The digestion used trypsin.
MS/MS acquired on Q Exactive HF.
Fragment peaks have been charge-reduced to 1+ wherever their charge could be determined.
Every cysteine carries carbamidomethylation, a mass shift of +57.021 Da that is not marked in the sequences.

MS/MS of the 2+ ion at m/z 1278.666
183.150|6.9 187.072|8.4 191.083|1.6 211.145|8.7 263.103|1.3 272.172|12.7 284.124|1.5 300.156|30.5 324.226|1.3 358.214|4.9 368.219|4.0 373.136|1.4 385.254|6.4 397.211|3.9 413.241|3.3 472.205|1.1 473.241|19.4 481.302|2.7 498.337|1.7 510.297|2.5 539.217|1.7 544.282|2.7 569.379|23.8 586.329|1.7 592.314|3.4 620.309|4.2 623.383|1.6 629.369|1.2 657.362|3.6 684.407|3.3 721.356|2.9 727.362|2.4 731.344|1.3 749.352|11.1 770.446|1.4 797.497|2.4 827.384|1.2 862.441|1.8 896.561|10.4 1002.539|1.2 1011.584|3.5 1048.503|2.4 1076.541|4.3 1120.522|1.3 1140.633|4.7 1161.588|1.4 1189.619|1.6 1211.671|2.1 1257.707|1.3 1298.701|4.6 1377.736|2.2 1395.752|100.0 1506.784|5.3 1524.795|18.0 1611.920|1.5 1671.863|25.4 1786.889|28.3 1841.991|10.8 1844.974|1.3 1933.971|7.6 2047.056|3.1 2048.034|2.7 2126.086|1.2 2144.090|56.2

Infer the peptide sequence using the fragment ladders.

The 2+ precursor ion, m/z 1278.666, has neutral mass 2555.317 Da.

y ions read from the C-terminal end; the starting point is water plus a proton (19.018):
y2 272.172: +253.154 = tentatively P + R, order unknown
y3 385.254: +113.082 = L/I
y4 498.337: +113.083 = L/I
y5 569.379: +71.042 = A
y6 684.407: +115.028 = D
y7 797.497: +113.090 = L/I
y8 896.561: +99.064 = V
y9 1011.584: +115.023 = D
y10 1140.633: +129.049 = E
y11 1211.671: +71.038 = A
y12 1298.701: +87.030 = S
y13 1395.752: +97.051 = P
y14 1524.795: +129.043 = E
y15 1671.863: +147.068 = F
y16 1786.889: +115.026 = D
y17 1933.971: +147.082 = F
y18 2047.056: +113.085 = L/I
y19 2144.090: +97.034 = P
Intact peptide (MH+) less the final y ion: 412.23 = an open gap

Take a proton (1.007) as the start and read the b series from the N-terminus:
b? 187.072: +186.065 = tentatively W, or A + D, or E + G, order unknown
b? 300.156: +113.084 = L/I
b? 413.241: +113.085 = L/I
b? 510.297: +97.056 = P
b? 623.383: +113.086 = L/I
b? 770.446: +147.063 = F
b? 1161.588: +391.142 = an open gap

Sequence with mass gaps: <gap 186.065>LLPLFDFEPSAEDVLDALL<gap 253.154>. Read L as L or I.

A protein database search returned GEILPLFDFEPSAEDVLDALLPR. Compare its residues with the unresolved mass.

186.065 = GE (calculated 186.064)
253.154 = PR (calculated 253.154)
The peptide's calculated mass is 2555.316 Da.

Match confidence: almost certain
Annotated peaks:
183.150,internal LP-CO
187.072,b2
211.145,internal LP
263.103,internal FD
272.172,y2
300.156,b3
358.214,internal PLF
385.254,y3
413.241,b4
473.241,internal PLFD
498.337,y4
510.297,b5
539.217,internal FDFE
569.379,y5
620.309,internal PLFDF
623.383,b6
684.407,y6
749.352,internal PLFDFE
770.446,b7
797.497,y7
896.561,y8
1011.584,y9
1140.633,y10
1161.588,b10
1211.671,y11
1298.701,y12
1377.736,y13-H2O
1395.752,y13
1506.784,y14-H2O
1524.795,y14
1671.863,y15
1786.889,y16
1933.971,y17
2047.056,y18
2126.086,y19-H2O
2144.090,y19